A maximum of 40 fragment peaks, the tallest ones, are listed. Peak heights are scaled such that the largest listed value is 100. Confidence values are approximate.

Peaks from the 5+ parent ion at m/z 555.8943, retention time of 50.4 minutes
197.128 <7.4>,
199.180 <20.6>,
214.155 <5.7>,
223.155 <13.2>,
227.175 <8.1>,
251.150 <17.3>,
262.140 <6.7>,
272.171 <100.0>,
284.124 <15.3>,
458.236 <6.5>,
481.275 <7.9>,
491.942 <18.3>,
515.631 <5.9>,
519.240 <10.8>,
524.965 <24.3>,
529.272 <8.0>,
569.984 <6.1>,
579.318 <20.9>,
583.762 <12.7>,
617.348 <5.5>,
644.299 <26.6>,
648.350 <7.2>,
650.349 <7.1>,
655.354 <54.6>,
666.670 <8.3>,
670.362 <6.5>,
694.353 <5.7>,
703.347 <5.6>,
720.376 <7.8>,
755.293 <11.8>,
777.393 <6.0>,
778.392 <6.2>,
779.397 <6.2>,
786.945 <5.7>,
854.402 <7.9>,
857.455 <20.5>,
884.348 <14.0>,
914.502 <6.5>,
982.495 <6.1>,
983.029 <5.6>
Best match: HLAITPARLHPHEVYLDPADAADPR (highly likely, 90%)
Modified residues: none; Molecular formula: C124H191N37O36; Theoretical neutral mass: 2774.4252 Da; Mass error: +3.6 ppm; Explained intensity: 57%; Backbone bonds with an ion: 9 of 24; From protein: HECT domain E3 ubiquitin protein ligase 4 (Hectd4, E9Q2E4); Precursor neutral mass: 2774.435 Da; Order taken from the database: H1-L2, A3-E13, L16-D17, P18-A19, A22-D23, P24-R25
Annotation: y_2 272.171; b_17³⁺ 655.354; y_6 644.299; b_14³⁺ 524.965; b_15³⁺ 579.318; b_13³⁺ 491.942; b_2 251.150; int DPA 284.124; a_2 223.155; y_5 529.272; y_4 458.236; b_14²⁺ 786.945

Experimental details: Sample origin: Mus musculus. Recorded for this sample: strain: NRAS-mutated mouse melanoma cells; material: cultured melanoma cells; medium: HAM F-12 with 10% fetal bovine serum; extract: anti-ARAF immunoprecipitation, on-bead tryptic digest. Peptides were produced with trypsin as the protease. Precursors were fragmented using HCD; instrument: Q Exactive HF-X.